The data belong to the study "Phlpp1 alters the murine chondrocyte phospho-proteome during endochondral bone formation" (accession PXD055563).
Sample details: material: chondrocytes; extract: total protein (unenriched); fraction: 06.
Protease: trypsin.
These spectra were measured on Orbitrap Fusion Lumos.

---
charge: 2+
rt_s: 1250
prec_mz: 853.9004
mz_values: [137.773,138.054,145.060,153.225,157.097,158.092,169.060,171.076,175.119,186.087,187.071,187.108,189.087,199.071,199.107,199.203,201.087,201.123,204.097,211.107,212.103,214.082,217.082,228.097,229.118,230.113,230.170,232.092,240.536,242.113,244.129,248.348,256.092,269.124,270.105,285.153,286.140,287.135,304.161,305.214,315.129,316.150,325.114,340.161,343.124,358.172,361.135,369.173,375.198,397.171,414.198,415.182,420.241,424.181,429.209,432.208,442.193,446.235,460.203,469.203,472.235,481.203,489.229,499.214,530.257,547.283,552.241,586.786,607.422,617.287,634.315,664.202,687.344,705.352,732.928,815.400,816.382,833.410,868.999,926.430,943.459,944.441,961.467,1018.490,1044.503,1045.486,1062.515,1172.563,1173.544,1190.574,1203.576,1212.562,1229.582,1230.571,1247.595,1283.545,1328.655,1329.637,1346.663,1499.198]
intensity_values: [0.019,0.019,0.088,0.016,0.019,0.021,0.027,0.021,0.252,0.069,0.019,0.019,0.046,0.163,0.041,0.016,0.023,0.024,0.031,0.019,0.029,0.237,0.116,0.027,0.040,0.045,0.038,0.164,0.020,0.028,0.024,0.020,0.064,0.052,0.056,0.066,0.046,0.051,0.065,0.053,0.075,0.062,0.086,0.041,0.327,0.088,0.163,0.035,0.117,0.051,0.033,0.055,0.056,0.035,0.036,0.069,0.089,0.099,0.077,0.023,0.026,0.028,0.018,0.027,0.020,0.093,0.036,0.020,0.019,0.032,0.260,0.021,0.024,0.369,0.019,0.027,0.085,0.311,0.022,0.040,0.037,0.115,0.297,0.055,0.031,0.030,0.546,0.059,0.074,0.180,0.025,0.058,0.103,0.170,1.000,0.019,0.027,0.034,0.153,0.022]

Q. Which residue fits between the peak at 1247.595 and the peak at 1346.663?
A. Observed 99.068, residue mass 99.068, matched to valine (V).

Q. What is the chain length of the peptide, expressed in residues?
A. Residue count: 17.

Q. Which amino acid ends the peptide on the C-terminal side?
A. R = arginine.

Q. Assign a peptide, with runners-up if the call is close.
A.
1) SGSEVGQTQQASTAAER: 0.99

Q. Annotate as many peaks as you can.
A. 145.060 b2, 157.097 int VG, 158.092 y1-NH3, 171.076 int ST-H2O, 175.119 y1, 186.087 int GQ, 189.087 int ST, 199.071 int SE-H2O, 201.087 int AE, 201.123 int EV-CO, 204.097 a3, 211.107 int EV-H2O, 212.103 int QT-H2O, 214.082 b3-H2O, 217.082 int SE, 229.118 int EV, 230.113 int QT, 232.092 b3, 244.129 int TAA, 285.153 int VGQ, 286.140 int EVG, 287.135 y2-NH3, 304.161 y2, 316.150 int SEV, 343.124 b4-H2O, 358.172 y3-NH3, 361.135 b4, 375.198 y3, 414.198 int EVGQ, 429.209 y4-NH3, 432.208 a5, 442.193 b5-H2O, 446.235 y4, 460.203 b5, 472.235 y9-H2O^2+, 499.214 b6-H2O, 530.257 y5-NH3, 547.283 y5, 586.786 y11-H2O^2+, 617.287 y6-NH3, 634.315 y6, 687.344 y7-H2O, 705.352 y7, 815.400 y8-H2O, 816.382 y8-NH3, 833.410 y8, 943.459 y9-H2O, 944.441 y9-NH3, 961.467 y9, 1044.503 y10-H2O, 1045.486 y10-NH3, 1062.515 y10, 1172.563 y11-H2O, 1173.544 y11-NH3, 1190.574 y11, 1229.582 y12-H2O, 1230.571 y12-NH3, 1247.595 y12, 1328.655 y13-H2O, 1329.637 y13-NH3, 1346.663 y13

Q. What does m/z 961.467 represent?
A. m/z 961.467: y9, the last 9 residues (QQASTAAER), charge 1+.

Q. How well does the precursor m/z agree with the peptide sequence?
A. The calculated value is m/z 853.9006, and the resulting error is -0.3 ppm.

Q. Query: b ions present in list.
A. b2, b3, b4 and b5.

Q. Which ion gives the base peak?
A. At m/z 1247.595 the ion is y12, which denotes the last 12 residues (GQTQQASTAAER), charge 1+.